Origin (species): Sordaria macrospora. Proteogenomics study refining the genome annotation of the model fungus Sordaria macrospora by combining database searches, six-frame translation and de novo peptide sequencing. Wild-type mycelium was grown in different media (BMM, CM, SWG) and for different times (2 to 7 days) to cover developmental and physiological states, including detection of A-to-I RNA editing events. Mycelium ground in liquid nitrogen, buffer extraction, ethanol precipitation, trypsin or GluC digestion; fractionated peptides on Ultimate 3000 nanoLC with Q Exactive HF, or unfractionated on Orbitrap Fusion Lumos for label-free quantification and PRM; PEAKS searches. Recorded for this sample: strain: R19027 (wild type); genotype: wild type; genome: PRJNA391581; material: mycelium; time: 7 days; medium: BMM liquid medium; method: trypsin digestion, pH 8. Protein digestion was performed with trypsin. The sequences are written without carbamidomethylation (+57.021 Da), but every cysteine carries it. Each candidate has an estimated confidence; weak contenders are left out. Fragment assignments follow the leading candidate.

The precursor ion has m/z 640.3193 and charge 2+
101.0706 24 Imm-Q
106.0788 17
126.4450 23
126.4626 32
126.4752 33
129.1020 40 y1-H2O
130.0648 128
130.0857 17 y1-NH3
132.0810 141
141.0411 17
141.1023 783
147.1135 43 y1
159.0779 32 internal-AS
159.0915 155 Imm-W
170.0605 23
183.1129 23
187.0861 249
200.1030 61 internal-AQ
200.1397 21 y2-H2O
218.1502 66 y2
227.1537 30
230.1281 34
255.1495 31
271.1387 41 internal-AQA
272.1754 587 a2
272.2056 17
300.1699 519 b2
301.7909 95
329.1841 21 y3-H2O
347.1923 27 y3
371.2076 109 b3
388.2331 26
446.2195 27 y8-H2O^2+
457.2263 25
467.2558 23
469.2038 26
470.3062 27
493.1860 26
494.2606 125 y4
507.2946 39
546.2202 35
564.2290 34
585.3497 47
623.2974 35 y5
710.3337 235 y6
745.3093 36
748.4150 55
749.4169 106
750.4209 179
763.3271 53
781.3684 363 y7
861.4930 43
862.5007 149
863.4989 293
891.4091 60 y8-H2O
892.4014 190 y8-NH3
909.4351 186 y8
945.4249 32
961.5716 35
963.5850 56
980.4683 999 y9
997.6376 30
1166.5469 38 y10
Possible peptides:
1. LWAQASEFEAK (confidence 99%)
Mods: none; Molecular formula: C59H86N14O18; Calculated mass: 1278.6245 Da; Explained intensity: 57%; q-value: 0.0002; Organism: Sordaria macrospora; Measured neutral mass: 1278.624 Da; Stretches of unproven order: none